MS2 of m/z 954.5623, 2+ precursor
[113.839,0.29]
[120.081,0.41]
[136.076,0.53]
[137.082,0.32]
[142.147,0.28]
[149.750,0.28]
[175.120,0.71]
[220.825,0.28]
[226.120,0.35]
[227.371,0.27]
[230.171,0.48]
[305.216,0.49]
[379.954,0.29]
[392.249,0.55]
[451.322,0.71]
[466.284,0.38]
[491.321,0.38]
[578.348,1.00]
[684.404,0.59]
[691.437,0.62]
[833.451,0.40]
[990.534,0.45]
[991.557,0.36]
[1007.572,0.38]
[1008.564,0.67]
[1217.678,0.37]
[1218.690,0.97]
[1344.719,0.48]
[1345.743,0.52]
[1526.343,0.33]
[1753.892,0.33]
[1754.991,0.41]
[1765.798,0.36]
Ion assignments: 175.12: y1 | 684.40: y6 | 1007.57: y9 | 1217.68: y11 | 392.25: b1 | 491.32: b2 | 578.35: b3 | 691.44: b4 | 990.53: y9-17 | 305.22: intact tag
Proposed peptide: (tmtpro)-SVSIPIPPEPLALDR, probability 99%
Modifications: a TMTpro tag on the N-terminus; Calculated monoisotopic mass: 1907.1053 Da; Precursor mass error: +2.5 ppm; Explained intensity: 36%; Cleavages seen: 7 of 14; Source protein: Protein piccolo (Pclo, Q9QYX7); Position in protein: 2626-2640; Organism: Mus musculus; Measured neutral mass: 1907.110 Da

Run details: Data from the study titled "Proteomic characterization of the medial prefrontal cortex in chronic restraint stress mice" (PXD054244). This one is from Mus musculus. enzyme=trypsin. The instrument was Orbitrap Fusion Lumos.